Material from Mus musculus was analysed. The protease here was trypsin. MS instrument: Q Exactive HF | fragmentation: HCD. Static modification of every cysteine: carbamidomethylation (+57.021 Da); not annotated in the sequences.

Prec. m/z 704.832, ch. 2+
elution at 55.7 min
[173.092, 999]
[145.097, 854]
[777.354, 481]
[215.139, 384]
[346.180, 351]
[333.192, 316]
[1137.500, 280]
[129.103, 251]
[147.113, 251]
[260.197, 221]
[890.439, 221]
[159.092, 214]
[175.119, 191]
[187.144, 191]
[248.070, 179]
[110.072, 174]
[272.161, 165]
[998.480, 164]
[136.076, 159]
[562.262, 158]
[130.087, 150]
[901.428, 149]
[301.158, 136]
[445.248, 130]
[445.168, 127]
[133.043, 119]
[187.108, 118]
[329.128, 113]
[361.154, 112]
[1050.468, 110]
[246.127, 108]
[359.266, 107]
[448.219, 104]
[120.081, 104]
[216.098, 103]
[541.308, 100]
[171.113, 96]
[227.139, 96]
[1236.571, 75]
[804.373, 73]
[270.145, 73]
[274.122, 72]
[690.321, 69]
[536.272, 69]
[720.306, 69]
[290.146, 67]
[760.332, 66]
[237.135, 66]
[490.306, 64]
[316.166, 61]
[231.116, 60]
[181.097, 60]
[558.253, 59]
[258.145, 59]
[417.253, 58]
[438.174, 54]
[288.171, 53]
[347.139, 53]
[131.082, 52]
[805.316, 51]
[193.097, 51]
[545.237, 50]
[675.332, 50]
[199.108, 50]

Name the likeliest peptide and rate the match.
TAVSCLSQNDWK (0.99)

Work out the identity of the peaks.
173.092 b2, 145.097 a2, 777.354 y6, 333.192 y2, 1137.500 y9, 129.103 y1-H2O, 147.113 y1, 890.439 y7, 159.092 W immonium, 248.070 internal SC, 272.161 b3, 562.262 y4, 130.087 y1-NH3, 445.168 internal SQND, 133.043 C(cam) immonium, 187.108 internal VS, 329.128 internal VSC-H2O, 361.154 internal SCL, 1050.468 y8, 246.127 internal CL-CO, 448.219 y3, 216.098 internal SQ, 171.113 internal AV, 1236.571 y10, 274.122 internal CL, 690.321 y5, 760.332 y6-NH3, 316.166 y2-NH3, 258.145 internal AVS, 347.139 internal VSC, 545.237 y4-NH3

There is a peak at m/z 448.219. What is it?
m/z 448.219 = y3; the last 3 residues (DWK), charge 1+.